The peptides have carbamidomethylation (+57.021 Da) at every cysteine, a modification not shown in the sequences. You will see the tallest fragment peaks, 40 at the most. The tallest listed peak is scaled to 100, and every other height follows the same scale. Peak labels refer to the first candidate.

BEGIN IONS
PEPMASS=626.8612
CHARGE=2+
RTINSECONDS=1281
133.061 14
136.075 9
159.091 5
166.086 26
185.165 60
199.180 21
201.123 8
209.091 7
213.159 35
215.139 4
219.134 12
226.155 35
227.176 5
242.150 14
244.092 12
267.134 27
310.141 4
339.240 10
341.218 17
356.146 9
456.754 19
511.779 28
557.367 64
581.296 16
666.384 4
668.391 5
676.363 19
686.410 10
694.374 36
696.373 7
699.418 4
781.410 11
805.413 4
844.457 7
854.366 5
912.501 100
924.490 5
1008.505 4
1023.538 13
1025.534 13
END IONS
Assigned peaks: 912.501 [y8]; 557.367 [y5]; 185.165 [a2]; 694.374 [internal-PEEPKI]; 226.155 [internal-PK]; 213.159 [b2]; 511.779 [y9-H2O++]; 456.754 [y8++]; 341.218 [b3]; 581.296 [internal-PEEPK]; 242.150 [internal-LQ]; 1023.538 [y9-NH3]; 219.134 [y2]; 339.240 [internal-PKI]; 686.410 [y6]; 356.146 [internal-PEE]; 201.123 [y2-H2O]; 668.391 [y6-H2O]
Peptide candidates:
#1 VLQPEEPKISL (prob. 99%)
Calculated monoisotopic mass: 1251.7075 Da | Backbone bonds with an ion: 5 of 10 | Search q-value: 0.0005 | Neutral mass: 1251.708 Da | Specificity: one end was not made by the enzyme

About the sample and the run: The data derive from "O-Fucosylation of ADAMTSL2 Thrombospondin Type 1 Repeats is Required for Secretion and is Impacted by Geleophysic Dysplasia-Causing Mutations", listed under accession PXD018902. Organism: Mus musculus. The proteins were cleaved with chymotrypsin. Spectra from Q Exactive, fragmentation method HCD.